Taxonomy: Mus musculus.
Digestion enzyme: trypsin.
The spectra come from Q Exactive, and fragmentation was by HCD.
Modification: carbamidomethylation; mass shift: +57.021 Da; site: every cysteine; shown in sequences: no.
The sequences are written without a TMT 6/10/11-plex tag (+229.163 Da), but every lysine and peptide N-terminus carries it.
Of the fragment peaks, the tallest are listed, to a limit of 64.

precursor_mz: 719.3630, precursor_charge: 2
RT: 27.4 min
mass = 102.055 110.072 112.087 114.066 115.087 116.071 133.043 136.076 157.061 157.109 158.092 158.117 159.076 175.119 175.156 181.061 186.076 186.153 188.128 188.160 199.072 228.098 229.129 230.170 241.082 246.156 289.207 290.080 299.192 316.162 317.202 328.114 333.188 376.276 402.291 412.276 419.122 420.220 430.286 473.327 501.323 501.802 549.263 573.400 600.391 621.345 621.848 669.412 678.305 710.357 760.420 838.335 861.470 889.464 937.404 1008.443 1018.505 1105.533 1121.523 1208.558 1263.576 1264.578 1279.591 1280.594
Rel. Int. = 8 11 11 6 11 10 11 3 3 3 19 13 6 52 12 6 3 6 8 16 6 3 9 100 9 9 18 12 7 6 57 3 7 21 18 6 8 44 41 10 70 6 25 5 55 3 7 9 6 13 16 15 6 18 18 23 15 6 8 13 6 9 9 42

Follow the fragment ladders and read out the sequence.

The precursor appears at m/z 719.3630 with charge 2+; its neutral mass is 1436.711 Da.

y series, C-terminal residue first, counted from water plus a proton (19.018):
y1 175.119: +156.101 = R
y2 246.156: +71.037 = A
y3 333.188: +87.032 = S
y4 420.220: +87.032 = S
y5 549.263: +129.043 = E
y6 678.305: +129.042 = E
y7 838.335: +160.030 = C(+57.02)
y8 937.404: +99.069 = V
y9 1008.443: +71.039 = A
y10 1121.523: +113.080 = L/I
From the final y ion to the whole peptide (MH+): 316.20 = S with the terminal +229.16

For the b series, read from the N-terminus and start from a proton (1.007):
b1 317.202: +316.195 = S with the terminal +229.16
b2 430.286: +113.084 = L/I
b3 501.323: +71.037 = A
b4 600.391: +99.068 = V
b5 760.420: +160.029 = C(+57.02)
b6 889.464: +129.044 = E
b7 1018.505: +129.041 = E
b8 1105.533: +87.028 = S
The last b ion falls 314.18 short of MH+ minus water, which corresponds to a stretch that the mass alone does not identify

Peptide matched to the spectrum: SLAVCEESSAR, computed mass 1436.713 Da. Note that the steps do not separate L from I.

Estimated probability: 0.99
Matched peaks: 175.119: y1, 246.156: y2, 333.188: y3, 420.220: y4, 549.263: y5, 678.305: y6, 838.335: y7, 937.404: y8, 1008.443: y9, 1121.523: y10, 317.202: b1, 430.286: b2, 501.323: b3, 600.391: b4, 760.420: b5, 889.464: b6, 1018.505: b7, 1105.533: b8, 157.109: y1-H2O, 158.092: y1-NH3, 229.129: y2-NH3, 316.162: y3-NH3, 412.276: b2-H2O, 289.207: a1, 402.291: a2, 473.327: a3, 861.470: a6, 710.357: precursor-H2O(2+), 159.076: int. SA, 290.080: int. CE, 419.122: int. CEE, 102.055: E immonium, 112.087: R-NH3 immonium, 133.043: C(cam) immonium, 230.170: intact tag